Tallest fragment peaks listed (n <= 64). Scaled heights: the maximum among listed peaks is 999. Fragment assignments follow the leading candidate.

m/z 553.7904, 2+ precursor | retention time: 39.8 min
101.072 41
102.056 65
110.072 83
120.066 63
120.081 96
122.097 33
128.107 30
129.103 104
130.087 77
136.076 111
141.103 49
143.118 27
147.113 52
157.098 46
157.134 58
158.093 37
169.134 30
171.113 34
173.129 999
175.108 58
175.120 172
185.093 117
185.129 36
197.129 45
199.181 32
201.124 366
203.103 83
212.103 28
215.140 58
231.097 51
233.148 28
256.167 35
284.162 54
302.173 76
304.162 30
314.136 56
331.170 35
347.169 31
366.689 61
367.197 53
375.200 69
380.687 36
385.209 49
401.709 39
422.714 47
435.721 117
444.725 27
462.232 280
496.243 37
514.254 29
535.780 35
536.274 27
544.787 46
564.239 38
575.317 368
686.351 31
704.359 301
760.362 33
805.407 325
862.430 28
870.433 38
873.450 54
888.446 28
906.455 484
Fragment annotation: 102.056 is imm. E, 158.093 is y1-NH3, 173.129 is a2, 175.108 is int. TT-CO, 175.120 is y1, 185.093 is int. TT-H2O, 197.129 is int. LT-H2O, 201.124 is b2, 203.103 is int. TT, 215.140 is int. LT, 231.097 is int. TE, 284.162 is b3-H2O, 302.173 is b3, 304.162 is y2, 375.200 is y3, 385.209 is b4-H2O, 444.725 is y8-H2O(2+), 462.232 is y4, 514.254 is b5-H2O, 544.787 is precursor-H2O(2+), 575.317 is y5, 686.351 is y6-H2O, 704.359 is y6, 805.407 is y7, 888.446 is y8-H2O, 906.455 is y8
Putative peptide: SLTTELSAER (0.99)
Formula: C45H79N13O19 | Matched intensity: 70% | Bond coverage: 8 of 9 | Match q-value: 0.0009 | Peptide ends: one end was not made by the enzyme

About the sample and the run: The sample was obtained from Homo sapiens. Experimental condition: strain: SK-MEL-103; material: cells; treatment: bait: FLAG-S-NRAS Q61R; extract: tandem affinity purification (anti-FLAG then S-protein). Digestion protease: trypsin. The mass spectrometer used was Q Exactive, with HCD as the fragmentation method.